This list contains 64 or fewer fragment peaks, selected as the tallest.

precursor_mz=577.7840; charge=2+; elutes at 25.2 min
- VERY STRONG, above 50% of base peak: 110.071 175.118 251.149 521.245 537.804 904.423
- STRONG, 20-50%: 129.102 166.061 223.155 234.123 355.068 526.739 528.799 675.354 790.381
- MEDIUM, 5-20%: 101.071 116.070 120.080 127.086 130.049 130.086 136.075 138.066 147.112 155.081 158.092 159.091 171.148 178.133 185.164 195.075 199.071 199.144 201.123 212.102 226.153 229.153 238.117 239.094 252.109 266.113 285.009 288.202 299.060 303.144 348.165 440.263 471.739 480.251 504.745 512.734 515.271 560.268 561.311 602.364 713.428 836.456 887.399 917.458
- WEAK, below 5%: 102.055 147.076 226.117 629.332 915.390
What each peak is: Imm-H = 110.071, y1-NH3 = 158.092, Imm-W = 159.091, y1 = 175.118, a2 = 223.155, b2 = 251.149, int HN = 252.109, y2 = 288.202, b3-NH3 = 348.165, y8-NH3(2+) = 512.734, y8(2+) = 521.245, y4 = 561.311, y5 = 675.354, y6 = 790.381, y7-NH3 = 887.399, y7 = 904.423
Peptide matches:
1. LHNDNSWIR, 90%
Molecular formula: C50H75N17O15
Mass error: -8.1 ppm
Intensity explained: 48%
Cleavages seen: 7 of 8
From protein: LIM domain only protein 7 (LMO7, Q8WWI1)
Location: 1480-1488
Observed mass: 1153.553 Da
Order not shown by the fragments: S6-W7

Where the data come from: The specimen is from Homo sapiens. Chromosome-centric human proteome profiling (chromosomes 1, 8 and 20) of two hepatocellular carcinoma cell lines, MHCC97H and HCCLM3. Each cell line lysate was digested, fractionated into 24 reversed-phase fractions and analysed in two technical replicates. Recorded for this sample: run type: fraction series; strain: MHCC97H; material: cells; health: hepatocellular carcinoma; method: Q Exactive, data-dependent LC-MS/MS. Fragmentation was carried out by HCD.